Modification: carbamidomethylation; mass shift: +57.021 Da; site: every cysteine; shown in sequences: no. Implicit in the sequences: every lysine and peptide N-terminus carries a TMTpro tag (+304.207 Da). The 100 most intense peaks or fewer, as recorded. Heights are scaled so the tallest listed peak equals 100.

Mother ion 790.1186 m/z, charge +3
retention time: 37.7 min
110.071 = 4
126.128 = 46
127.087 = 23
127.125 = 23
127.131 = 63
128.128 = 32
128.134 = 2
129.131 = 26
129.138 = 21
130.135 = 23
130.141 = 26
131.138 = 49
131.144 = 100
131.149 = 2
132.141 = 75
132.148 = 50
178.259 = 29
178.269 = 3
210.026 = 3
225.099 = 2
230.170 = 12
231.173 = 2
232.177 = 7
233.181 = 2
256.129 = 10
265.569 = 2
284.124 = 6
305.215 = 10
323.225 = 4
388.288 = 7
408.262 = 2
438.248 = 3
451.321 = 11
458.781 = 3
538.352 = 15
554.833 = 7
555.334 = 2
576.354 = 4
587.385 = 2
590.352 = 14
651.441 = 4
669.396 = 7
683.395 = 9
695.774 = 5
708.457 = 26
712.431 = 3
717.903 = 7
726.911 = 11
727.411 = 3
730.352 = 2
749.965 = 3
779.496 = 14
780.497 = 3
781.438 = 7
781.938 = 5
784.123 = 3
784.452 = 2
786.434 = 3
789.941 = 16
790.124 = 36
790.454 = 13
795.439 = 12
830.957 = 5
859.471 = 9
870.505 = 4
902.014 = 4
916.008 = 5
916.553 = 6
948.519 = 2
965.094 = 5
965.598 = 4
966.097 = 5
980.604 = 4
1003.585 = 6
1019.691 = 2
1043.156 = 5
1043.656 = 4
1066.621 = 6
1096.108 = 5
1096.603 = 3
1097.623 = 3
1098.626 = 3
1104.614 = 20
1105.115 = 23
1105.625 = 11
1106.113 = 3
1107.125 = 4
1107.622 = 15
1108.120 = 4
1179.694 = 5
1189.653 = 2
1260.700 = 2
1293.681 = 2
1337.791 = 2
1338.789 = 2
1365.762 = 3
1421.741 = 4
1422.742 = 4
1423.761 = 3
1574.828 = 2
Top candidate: GKGEQAWSHAGISK (0.90)
Modifications: only the fixed ones
Molecular formula: C87[13C]21H173N23[15N]6O29
Error: -5.9 ppm
Explained intensity: 71%
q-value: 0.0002
Protein: Titin (Ttn, A2ASS6)
Protein's organism: Mus musculus
Observed mass: 2367.334 Da
Residues whose order the peaks leave open: G1-K2, G3-E4
Matched peaks:
451.32  y1
538.35  y2
651.44  y3
708.46  y4
779.50  y5
916.55  y6
458.78  y6++
1003.59  y7
1189.65  y8
1260.70  y9
1574.83  y12
980.60  b4
554.83  b5++
1179.69  b6
590.35  b6++
683.40  b7++
726.91  b8++
795.44  b9++
830.96  b10++
859.47  b11++
916.01  b12++
717.90  b8-H2O++
786.43  b9-H2O++
784.12  p-H2O+++
790.12  p+++
225.10  internal SH
110.07  imm(H)
305.22  whole tag
126.13  reporter ion
127.13  reporter ion
127.13  reporter ion
128.13  reporter ion
128.13  reporter ion
129.13  reporter ion
129.14  reporter ion
130.14  reporter ion
130.14  reporter ion
131.14  reporter ion
131.14  reporter ion
131.15  reporter ion
132.14  reporter ion
132.15  reporter ion
555.33  b5++ iso1
727.41  b8++ iso1
780.50  y5 iso1
784.45  p-H2O+++ iso1
790.45  p+++ iso1

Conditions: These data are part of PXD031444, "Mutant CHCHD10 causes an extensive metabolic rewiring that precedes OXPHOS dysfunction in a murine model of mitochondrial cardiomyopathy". The biological source of the sample is Mus musculus. The sample: material: heart. enzyme=trypsin. The instrument in this experiment was Orbitrap Fusion Lumos; ions were fragmented by HCD.